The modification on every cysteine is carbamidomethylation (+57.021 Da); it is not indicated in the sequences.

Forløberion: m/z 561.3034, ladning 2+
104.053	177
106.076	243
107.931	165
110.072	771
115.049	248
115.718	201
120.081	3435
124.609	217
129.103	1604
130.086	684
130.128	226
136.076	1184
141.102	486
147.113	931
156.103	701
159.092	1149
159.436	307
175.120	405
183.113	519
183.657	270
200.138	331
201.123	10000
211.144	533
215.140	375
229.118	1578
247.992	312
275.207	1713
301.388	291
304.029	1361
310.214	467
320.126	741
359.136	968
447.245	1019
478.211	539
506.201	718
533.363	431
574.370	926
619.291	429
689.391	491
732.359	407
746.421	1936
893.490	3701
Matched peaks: immonium F = 120.081, y1-H2O = 129.103, y1-NH3 = 130.086, y1 = 147.113, immonium W = 159.092, a2 = 201.123, b2 = 229.118, y2 = 275.207, internal-FGD = 320.126, internal-GDW = 359.136, y7^2+ = 447.245, internal-FGDW = 506.201, y4 = 574.370, y5 = 689.391, y6 = 746.421, y7 = 893.490
Assignment: DIFGDWLKK - high, 99%
Mods: none
Cleavages seen: 6 of 8
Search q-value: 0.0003
Protein: HAD hydrolase, family IA, variant 1 (HCBAA847_0811, A0AAI8MLY4)
Position in protein: 53-61
Stretches of unproven order: D1-I2, W6-L7

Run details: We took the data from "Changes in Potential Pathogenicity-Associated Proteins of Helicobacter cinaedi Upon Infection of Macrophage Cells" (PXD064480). Source species: Helicobacter cinaedi CCUG 18818 = ATCC BAA-847. Conditions of this sample: strain: ATCC BAA-847. Digestion enzyme: trypsin. Instrument for these spectra: Q Exactive HF.